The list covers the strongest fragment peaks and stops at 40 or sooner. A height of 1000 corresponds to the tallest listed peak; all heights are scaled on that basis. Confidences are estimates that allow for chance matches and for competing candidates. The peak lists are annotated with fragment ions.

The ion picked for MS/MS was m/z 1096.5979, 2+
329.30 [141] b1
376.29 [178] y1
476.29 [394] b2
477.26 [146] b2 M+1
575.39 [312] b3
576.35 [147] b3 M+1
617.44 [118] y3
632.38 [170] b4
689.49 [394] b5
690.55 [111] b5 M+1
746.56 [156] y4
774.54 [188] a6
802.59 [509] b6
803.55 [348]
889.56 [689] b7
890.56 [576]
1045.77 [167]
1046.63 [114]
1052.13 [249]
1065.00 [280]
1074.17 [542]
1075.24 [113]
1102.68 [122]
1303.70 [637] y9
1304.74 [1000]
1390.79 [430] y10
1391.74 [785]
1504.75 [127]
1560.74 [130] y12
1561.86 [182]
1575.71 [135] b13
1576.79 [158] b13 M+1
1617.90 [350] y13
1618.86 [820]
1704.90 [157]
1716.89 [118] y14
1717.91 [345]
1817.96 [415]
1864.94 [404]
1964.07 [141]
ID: (tmt)-VFVGGLSPDTS(fo)EEQIK(tmt)
Reliability: uncertain, 50%
Not ruled out: (tmt)-VFVGGLSPDT(fo)SEEQIK(tmt) (outside chance, 30%)
Precursor neutral mass: 2191.181 Da

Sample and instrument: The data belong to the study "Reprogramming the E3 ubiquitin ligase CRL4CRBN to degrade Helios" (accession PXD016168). Sample organism: Homo sapiens. Protein digestion was performed with trypsin. Instrument used: Orbitrap Fusion Lumos. Fragmentation used: CID. Fragment masses are of low resolution, good to about 0.5 m/z.